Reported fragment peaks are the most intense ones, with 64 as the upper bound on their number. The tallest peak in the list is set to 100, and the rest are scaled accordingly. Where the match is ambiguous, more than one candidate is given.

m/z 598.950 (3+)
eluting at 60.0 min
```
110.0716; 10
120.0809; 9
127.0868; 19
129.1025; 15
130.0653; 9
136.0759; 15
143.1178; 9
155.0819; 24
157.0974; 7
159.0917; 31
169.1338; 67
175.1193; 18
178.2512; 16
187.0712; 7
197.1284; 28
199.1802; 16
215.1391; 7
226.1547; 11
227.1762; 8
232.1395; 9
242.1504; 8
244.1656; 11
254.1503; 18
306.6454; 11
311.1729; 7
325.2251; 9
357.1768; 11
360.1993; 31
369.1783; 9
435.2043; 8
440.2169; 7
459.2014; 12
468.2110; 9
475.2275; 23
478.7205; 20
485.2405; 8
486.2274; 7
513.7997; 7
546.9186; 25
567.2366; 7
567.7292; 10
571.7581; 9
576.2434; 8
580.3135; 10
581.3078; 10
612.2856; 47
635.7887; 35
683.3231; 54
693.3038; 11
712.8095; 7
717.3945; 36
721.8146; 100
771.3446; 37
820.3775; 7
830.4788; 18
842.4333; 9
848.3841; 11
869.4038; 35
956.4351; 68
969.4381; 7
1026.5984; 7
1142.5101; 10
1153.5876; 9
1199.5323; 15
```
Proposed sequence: VGPVGDAGWSWAHDQGR - 99%
Mods: none
Calculated monoisotopic mass: 1793.8234 Da
Cleavages seen: 16 of 16
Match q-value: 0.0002
Neutral mass: 1793.828 Da
Residues whose order the peaks leave open: none
Peaks accounted for: 110.0716 imm. H | 127.0868 internal GP-CO | 129.1025 a2 | 155.0819 internal GP | 157.0974 b2 | 159.0917 imm. W | 169.1338 internal PV-CO | 175.1193 y1 | 187.0712 internal DA | 197.1284 internal PV | 226.1547 a3 | 232.1395 y2 | 254.1503 b3 | 306.6454 y5^2+ | 311.1729 internal GPVG | 360.1993 y3 | 369.1783 internal PVGD | 435.2043 y7^2+ | 440.2169 internal PVGDA | 475.2275 y4 | 478.7205 y8^2+ | 546.9186 y15^3+ | 571.7581 y9^2+ | 612.2856 y5 | 635.7887 y11^2+ | 683.3231 y6 | 693.3038 y12^2+ | 712.8095 y13-H2O^2+ | 721.8146 y13^2+ | 771.3446 y14^2+ | 848.3841 y16^2+ | 869.4038 y7 | 956.4351 y8 | 1142.5101 y9 | 1199.5323 y10

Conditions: Source organism: Moorella thermoacetica ATCC 39073. Proteins were subjected to digestion with trypsin. The fragmentation method was HCD, and the measurements were made on Orbitrap Fusion Lumos.